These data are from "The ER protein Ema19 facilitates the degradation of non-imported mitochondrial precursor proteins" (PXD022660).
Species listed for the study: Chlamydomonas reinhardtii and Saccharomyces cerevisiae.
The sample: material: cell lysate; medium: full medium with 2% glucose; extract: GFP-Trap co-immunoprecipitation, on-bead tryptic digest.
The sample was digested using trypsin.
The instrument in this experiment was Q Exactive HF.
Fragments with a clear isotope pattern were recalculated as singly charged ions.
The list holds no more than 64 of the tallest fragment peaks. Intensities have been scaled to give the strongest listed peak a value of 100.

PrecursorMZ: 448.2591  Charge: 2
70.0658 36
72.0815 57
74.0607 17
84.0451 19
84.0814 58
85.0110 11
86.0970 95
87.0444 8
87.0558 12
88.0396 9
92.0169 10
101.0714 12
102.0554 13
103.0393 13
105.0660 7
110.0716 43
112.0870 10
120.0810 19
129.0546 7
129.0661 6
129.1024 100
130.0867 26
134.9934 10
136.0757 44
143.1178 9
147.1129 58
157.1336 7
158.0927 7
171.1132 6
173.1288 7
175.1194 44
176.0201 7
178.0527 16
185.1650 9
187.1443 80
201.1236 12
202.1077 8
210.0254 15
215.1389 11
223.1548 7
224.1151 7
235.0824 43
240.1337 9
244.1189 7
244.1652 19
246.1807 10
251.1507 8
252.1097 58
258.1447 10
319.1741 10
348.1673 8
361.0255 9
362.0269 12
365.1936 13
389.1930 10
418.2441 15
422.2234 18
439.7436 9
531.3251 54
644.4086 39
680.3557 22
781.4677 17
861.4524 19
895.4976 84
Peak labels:
175.1194,y1
319.1741,y3
418.2441,y4
531.3251,y5
644.4086,y6
781.4677,y7
252.1097,b2
365.1936,b3
158.0927,y1-NH3
235.0824,b2-NH3
348.1673,b3-NH3
87.0558,a1
224.1151,a2
439.7436,prec-NH3^2
72.0815,V immonium
86.0970,L/I immonium
110.0716,H immonium
112.0870,R-NH3 immonium
Likeliest peptide: NHILVGSR
Match confidence: confident, 99%
Modified residues: none
Calculated monoisotopic mass: 894.5035 Da
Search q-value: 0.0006
Protein match: tRNA (34-2'-O)-methyltransferase regulator RTT10 (RTT10, Q08924)
Residues: 480-487
Protein's organism: Saccharomyces cerevisiae
Precursor neutral mass: 894.504 Da
Order not shown by the fragments: G6-S7